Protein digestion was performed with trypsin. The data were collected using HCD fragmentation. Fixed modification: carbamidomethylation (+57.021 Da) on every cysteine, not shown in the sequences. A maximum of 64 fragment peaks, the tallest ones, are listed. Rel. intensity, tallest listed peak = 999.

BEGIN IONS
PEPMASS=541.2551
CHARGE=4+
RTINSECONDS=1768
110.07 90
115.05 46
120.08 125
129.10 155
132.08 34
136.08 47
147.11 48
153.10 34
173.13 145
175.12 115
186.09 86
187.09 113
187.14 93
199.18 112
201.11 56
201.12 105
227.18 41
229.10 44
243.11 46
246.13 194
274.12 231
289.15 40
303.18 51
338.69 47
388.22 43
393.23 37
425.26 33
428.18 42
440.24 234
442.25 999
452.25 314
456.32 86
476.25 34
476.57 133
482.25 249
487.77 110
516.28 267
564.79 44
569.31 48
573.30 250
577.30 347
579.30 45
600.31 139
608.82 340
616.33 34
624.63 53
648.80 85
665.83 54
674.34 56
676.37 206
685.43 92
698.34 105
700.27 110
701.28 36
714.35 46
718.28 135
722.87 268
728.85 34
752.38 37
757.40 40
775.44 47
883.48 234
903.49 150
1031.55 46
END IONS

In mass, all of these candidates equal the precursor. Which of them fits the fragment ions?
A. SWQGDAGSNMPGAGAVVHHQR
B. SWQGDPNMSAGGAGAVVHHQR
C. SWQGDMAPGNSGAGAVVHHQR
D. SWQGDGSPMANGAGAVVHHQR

Candidate D.

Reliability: 0.99
Ions assigned:
175.12 y_1
303.18 y_2
440.24 y_3
577.30 y_4
289.15 y_4^2+
676.37 y_5
338.69 y_5^2+
775.44 y_6
388.22 y_6^2+
903.49 y_8
452.25 y_8^2+
487.77 y_9^2+
1031.55 y_10
516.28 y_10^2+
573.30 y_11^2+
608.82 y_12^2+
674.34 y_13^2+
722.87 y_14^2+
482.25 y_14^3+
274.12 b_2
718.28 b_7
564.79 y_11-17^2+
600.31 y_12-17^2+
665.83 y_13-17^2+
714.35 y_14-17^2+
700.27 b_7-18
246.13 a_2
186.09 internal-QG
201.11 internal-PM-28
229.10 internal-PM
243.11 internal-ANG
110.07 immonium H